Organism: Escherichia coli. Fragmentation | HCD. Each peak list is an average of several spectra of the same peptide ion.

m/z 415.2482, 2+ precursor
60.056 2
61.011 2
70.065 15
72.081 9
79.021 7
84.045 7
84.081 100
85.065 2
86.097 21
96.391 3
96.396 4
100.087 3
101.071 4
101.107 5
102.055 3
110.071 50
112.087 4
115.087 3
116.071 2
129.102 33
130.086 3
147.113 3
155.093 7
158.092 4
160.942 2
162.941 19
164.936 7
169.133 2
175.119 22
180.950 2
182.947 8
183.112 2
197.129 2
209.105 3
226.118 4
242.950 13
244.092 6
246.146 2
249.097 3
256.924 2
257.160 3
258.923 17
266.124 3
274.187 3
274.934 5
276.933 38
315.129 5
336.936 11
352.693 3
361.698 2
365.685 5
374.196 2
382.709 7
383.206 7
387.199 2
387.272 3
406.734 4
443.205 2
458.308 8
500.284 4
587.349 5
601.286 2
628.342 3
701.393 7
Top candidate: KNEALVR (confidence 99%)
Calculated mass: 828.4818 Da
Bond coverage: 6 of 6
Source protein: ATP-dependent RNA helicase DeaD (deaD, P0A9P6)
Identified fragments: 72.081 -> imm. V | 84.045 -> imm. E-H2O | 84.081 -> imm. K-NH3 | 86.097 -> imm. L/I | 101.107 -> a(1) | 102.055 -> imm. E | 112.087 -> imm. R-NH3 | 158.092 -> y(1)-NH3 | 175.119 -> y(1) | 226.118 -> b(2)-NH3 | 257.160 -> y(2)-NH3 | 274.187 -> y(2) | 387.272 -> y(3) | 406.734 -> parent-NH3^2+ | 458.308 -> y(4) | 587.349 -> y(5) | 701.393 -> y(6)